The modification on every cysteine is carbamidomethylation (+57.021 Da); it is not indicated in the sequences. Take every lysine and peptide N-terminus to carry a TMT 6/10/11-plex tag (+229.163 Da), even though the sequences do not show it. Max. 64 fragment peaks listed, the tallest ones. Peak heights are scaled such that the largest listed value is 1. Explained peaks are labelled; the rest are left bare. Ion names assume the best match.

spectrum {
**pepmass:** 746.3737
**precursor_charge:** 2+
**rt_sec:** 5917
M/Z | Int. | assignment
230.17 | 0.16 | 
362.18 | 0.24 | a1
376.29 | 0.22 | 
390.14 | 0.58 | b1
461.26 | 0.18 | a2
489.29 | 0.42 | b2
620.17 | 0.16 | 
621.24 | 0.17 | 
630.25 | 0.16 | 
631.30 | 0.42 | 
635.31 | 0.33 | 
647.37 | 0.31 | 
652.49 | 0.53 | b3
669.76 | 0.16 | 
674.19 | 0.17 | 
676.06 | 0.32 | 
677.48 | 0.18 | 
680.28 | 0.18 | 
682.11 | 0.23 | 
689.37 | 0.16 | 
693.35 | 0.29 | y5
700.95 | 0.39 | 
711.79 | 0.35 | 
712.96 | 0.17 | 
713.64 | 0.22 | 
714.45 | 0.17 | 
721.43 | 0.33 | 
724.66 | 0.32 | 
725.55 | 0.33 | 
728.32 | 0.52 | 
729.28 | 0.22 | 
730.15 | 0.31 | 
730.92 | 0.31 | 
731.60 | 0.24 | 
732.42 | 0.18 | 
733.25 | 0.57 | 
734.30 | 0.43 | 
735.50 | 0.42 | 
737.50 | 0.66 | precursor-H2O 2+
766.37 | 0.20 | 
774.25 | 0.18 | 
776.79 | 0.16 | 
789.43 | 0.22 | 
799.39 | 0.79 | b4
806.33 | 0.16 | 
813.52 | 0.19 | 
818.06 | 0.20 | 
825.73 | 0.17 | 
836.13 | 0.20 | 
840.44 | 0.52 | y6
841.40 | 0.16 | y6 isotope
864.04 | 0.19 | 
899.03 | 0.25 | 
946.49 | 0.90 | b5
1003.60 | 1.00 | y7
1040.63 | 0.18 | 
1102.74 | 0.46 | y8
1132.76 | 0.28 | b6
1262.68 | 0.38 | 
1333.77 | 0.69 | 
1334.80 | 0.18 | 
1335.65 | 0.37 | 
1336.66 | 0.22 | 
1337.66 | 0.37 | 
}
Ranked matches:
* CVYFFWQGR (confidence 0.99)
Modified residues: only the fixed ones
Chemical formula: C69[13C]4H99N16[15N]O15S
Backbone bonds with an ion: 6 of 8
Protein: Supervillin (SVIL, O95425)
Location: 1811-1819
Measured neutral mass: 1490.733 Da
Residues the ladder does not order: Q7-R9

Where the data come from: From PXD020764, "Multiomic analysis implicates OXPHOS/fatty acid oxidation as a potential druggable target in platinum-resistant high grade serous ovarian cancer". Biological source: Homo sapiens. Recorded for this sample: material: cells; health: high grade serous ovarian cancer; extract: acetyl-lysine peptide enrichment (acetylome); multiplexed conditions: cell line pairs (platinum-sensitive and resistant), carboplatin 8 h, 24 h or vehicle, plus bridge channel. Proteins were subjected to digestion with trypsin. MS2 spectra: CID, acquired on Orbitrap Fusion. Fragment masses are of low resolution, good to about 0.5 m/z.